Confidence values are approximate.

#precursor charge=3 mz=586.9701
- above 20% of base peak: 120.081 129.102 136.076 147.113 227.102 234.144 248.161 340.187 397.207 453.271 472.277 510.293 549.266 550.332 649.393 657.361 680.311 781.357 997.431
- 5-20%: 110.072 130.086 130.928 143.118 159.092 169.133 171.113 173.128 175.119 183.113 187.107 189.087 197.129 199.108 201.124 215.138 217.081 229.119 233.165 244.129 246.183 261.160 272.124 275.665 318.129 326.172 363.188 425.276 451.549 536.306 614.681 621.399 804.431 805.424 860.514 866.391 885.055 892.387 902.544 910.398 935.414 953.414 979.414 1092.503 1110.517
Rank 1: PELIPVLSETMWDTK
Estimated confidence: 99%
Competing matches: none
Modifications: none
Formula: C80H127N17O25S
Calculated mass: 1757.8910 Da
Precursor error: -1.4 ppm
Intensity explained: 55%
Bond coverage: 12 of 14
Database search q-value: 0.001
From protein: Elongation factor 3A (YEF3, P16521)
Organism: Saccharomyces cerevisiae
Neutral mass: 1757.888 Da
Cleavage: one end was not made by the enzyme
Fragment matches:
m/z 129.102: y1-H2O
m/z 130.086: y1-NH3
m/z 147.113: y1
m/z 159.092: imm. W
m/z 169.133: int(PV-CO)
m/z 173.128: int(LS-CO)
m/z 183.113: int(LS-H2O)
m/z 189.087: int(SE-CO)
m/z 197.129: int(PV)
m/z 199.108: a2
m/z 201.124: int(LS)
m/z 217.081: int(SE)
m/z 227.102: b2
m/z 248.161: y2
m/z 318.129: int(MW)
m/z 340.187: b3
m/z 363.188: y3
m/z 425.276: a4
m/z 453.271: b4
m/z 549.266: y4
m/z 621.399: a6
m/z 649.393: b6
m/z 680.311: y5
m/z 781.357: y6
m/z 892.387: y7-H2O
m/z 910.398: y7
m/z 979.414: y8-H2O
m/z 997.431: y8
m/z 1092.503: y9-H2O
m/z 1110.517: y9

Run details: The origin of the sample is Saccharomyces cerevisiae. Experimental condition: material: affinity-purified protein complexes from cell lysate; medium: YPD rich medium; time: grown to OD600 1.0; extract: anti-FLAG or IgG bead affinity purification, on-bead trypsin digest. Digest: trypsin. Instrument = Q Exactive HF; fragmentation = HCD.